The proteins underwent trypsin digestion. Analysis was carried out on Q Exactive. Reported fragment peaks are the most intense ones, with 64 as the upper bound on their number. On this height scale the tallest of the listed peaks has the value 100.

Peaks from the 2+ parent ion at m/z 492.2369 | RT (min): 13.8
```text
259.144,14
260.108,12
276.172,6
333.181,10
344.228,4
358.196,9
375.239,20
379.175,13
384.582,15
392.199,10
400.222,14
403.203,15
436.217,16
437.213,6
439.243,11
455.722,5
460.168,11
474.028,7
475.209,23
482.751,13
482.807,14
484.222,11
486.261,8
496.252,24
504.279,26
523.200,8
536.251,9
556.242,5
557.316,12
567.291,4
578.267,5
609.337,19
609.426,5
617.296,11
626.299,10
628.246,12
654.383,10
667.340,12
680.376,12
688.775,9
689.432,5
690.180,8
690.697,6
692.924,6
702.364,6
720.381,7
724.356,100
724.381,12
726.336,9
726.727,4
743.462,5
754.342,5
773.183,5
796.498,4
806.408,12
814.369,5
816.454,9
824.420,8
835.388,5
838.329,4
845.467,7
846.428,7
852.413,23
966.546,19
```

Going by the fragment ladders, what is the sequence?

A neutral mass of 982.459 Da follows from the precursor at m/z 492.2369 with charge 2+.

The y-ion series, read from the C-terminus, with a start of 19.018 (water plus a proton):
y2 276.172: +257.154 = possibly E + K, or R + T (order not shown)
y3 375.239: +99.067 = V
y4 504.279: +129.040 = E
y5 667.340: +163.061 = Y
y6 724.356: +57.016 = G
y7 852.413: +128.057 = Q
The gap from the last y ion to the whole peptide (MH+) is 131.05, which corresponds to M

These singly charged ions give only part of the sequence: MQGYEV<257.154>.

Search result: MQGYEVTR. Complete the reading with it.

The gap of 257.154 is TR, calculated 257.149.
Total: 982.454 Da calculated, 982.459 Da from the precursor.

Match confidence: 0.99
Identified fragments:
- y6, 724.356
- y4, 504.279
- y7, 852.413
- y3, 375.239
- y2-17, 259.144
- y5, 667.340
- b2, 260.108
- y4-18, 486.261
- y2, 276.172
- y7-17, 835.388